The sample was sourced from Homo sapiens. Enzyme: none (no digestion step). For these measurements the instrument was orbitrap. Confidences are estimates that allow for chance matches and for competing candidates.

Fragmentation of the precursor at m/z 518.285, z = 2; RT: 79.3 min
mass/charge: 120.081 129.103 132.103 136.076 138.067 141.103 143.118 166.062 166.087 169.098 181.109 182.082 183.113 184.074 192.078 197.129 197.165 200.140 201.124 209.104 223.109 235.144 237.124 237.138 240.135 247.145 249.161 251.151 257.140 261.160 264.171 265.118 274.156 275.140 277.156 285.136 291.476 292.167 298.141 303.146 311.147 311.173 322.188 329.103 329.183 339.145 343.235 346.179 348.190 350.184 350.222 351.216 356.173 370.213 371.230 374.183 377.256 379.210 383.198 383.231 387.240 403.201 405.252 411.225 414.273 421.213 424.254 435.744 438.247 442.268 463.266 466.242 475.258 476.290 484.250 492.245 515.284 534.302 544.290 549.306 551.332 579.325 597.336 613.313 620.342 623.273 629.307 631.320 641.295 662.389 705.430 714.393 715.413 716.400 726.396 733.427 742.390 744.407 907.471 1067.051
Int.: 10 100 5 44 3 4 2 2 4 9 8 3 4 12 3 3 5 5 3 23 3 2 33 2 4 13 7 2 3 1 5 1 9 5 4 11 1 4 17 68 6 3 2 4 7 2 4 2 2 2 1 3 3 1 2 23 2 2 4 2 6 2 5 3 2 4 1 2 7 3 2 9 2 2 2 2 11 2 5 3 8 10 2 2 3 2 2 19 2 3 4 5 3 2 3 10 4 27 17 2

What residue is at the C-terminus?
Phenylalanine, i.e. F.

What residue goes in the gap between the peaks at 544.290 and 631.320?
Taking the difference yields 87.030, in agreement with serine (S), residue mass 87.032.

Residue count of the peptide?
Residues: 9.

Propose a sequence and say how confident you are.
KYLSGIAHF
Chance of being right: 99%

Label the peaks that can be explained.
303.146: y2
136.076: Y immonium
744.407: y7
374.183: y3
631.320: y6
907.471: y8
285.136: y2-H2O
733.427: b7
120.081: F immonium
274.156: b2-H2O
329.183: internal-SGIA
387.240: b3-H2O
544.290: y5
275.140: b2-NH3
264.171: a2
405.252: b3
292.167: b2
421.213: internal-YLSG
705.430: a7
166.087: y1
662.389: b6
549.306: b5
715.413: b7-H2O
356.173: y3-H2O
726.396: y7-H2O
379.210: internal-GIAH
613.313: y6-H2O
322.188: internal-IAH
716.400: b7-NH3
371.230: internal-LSGI
435.744: b8 2+
377.256: a3
475.258: b4-NH3

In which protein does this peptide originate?
Mitochondrial-processing peptidase subunit alpha (PMPCA, Q10713), residues 103 to 111.